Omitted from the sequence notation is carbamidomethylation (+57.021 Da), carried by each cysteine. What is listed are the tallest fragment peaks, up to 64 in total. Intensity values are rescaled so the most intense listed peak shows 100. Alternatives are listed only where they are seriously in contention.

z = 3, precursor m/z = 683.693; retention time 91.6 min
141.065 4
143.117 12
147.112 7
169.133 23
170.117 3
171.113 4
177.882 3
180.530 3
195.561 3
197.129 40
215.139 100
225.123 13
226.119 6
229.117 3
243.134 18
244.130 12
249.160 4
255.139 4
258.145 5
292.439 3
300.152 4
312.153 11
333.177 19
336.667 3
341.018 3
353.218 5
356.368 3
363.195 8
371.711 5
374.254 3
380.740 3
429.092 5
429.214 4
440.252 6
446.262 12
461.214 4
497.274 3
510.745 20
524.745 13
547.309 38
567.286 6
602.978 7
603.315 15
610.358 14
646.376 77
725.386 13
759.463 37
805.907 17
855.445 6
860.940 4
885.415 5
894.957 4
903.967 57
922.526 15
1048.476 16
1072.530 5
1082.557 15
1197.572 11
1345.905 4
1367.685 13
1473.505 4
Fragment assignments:
internal GI-28	143.117
y1	147.112
internal PV-28	169.133
internal GI	171.113
internal PV	197.129
a2	215.139
b2-18	225.123
internal ID	229.117
b2	243.134
internal DK	244.130
y2-18	258.145
internal PVD	312.153
y3	333.177
internal PVDK	440.252
y4	446.262
internal PVDKG	497.274
y5	547.309
y16^3	602.978
y16^3 M+1	603.315
internal PVDKGI	610.358
y6	646.376
y7	759.463
y14^2	805.907
y15^2	855.445
y16-18^2	894.957
y16^2	903.967
y8	922.526
y9	1082.557
y10	1197.572
y12	1367.685
Candidates:
  ELPVDKGIDCYIVTLGEK (prob. 0.99)
Modifications: only the fixed ones | Molecular formula: C91H149N21O30S | Theoretical neutral mass: 2048.0500 Da | Matched intensity: 78% | Bond coverage: 13 of 17 | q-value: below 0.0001 | Protein: Histidine--tRNA ligase (hisS, O32039) | Protein's organism: Bacillus subtilis | Residues whose order the peaks leave open: E1-L2, D5-K6, G7-I8, G16-E17

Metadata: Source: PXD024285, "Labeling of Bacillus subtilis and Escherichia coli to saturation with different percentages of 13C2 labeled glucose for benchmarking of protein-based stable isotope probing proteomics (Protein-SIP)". Species listed for the study: Escherichia coli and Bacillus subtilis subsp. subtilis 6051-HGW. Cell pellets lysed in SDS/DTT buffer at 95 °C, FASP tryptic digestion; 400-800 ng peptides on C18 precolumn and 50 cm PepMap C18 column, 140 min gradient, Q Exactive Plus, MS1 resolution 70,000, data-dependent MS/MS. Sample conditions: strain: ATCC 6051; material: cells; medium: Bacillus minimal medium with glucose; treatment: glucose-2-13C labeling; dose: 0% 13C2 glucose (natural abundance). Peptides were produced with trypsin as the protease. The peptide ions were fragmented by HCD; the mass spectrometer was Q Exactive Plus.